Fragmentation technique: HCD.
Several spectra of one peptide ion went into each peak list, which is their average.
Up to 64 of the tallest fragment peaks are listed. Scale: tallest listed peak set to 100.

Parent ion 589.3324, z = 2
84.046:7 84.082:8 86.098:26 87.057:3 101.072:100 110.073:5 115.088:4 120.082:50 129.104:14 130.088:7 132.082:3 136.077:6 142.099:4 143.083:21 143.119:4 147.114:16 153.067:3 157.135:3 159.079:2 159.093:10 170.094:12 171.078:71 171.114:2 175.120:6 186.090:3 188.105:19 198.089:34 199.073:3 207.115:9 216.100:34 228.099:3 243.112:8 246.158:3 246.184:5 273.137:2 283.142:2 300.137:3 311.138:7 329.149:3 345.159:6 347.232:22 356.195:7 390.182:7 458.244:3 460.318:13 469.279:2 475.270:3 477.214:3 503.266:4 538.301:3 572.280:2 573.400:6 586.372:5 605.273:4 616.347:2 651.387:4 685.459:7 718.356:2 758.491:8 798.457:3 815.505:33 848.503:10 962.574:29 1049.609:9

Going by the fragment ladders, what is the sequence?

The precursor has m/z 589.3324 and charge 2+, which gives a neutral mass of 1176.650 Da.

y ions read from the C-terminal end; the starting point is water plus a proton (19.018):
y1 147.114: +128.096 = K
y2 246.184: +99.070 = V
y3 347.232: +101.048 = T
y4 460.318: +113.086 = L/I
y5 573.400: +113.082 = L/I
y7 758.491: +185.091 = a gap consistent with A + N, or G + Q
y8 815.505: +57.014 = G
y9 962.574: +147.069 = F
y10 1049.609: +87.035 = S
Last y -> MH+ (whole peptide): 128.05 = a gap consistent with Q, or A + G

b ladder, starting at 1.007 for a proton, read from the N-terminus:
b2 216.100: +215.093 = a gap consistent with N + T, or Q + S
b ion 477.214: +261.114 = a gap consistent with F + N
b ion 605.273: +128.059 = Q
b ion 718.356: +113.083 = L/I

Given the precursor mass, the b ion at 477.214 and the y ion at 758.491 break bonds that are 57.04 apart: G

So far the sequence reads [128.05 Da]SFGGQLLTVK, with masses in place of the unread parts. L is written for L/I.

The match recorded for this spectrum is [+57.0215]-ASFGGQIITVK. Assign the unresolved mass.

Gap 128.05 -> [+57.0215]-A (128.059)
The peptide's calculated mass is 1176.650 Da.

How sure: confident, 99%
What each peak is: 147.114 y1; 246.184 y2; 347.232 y3; 460.318 y4; 573.400 y5; 758.491 y7; 815.505 y8; 962.574 y9; 1049.609 y10; 216.100 b2; 477.214 b5; 605.273 b6; 718.356 b7; 129.104 y1-H2O; 130.088 y1-NH3; 198.089 b2-H2O; 345.159 b3-H2O; 101.072 a1; 188.105 a2; 186.090 internal GQ; 243.112 internal GGQ; 356.195 internal GGQI; 390.182 internal FGGQ; 84.046 imm(Q-NH3); 84.082 imm(K-NH3); 86.098 imm(L/I); 120.082 imm(F)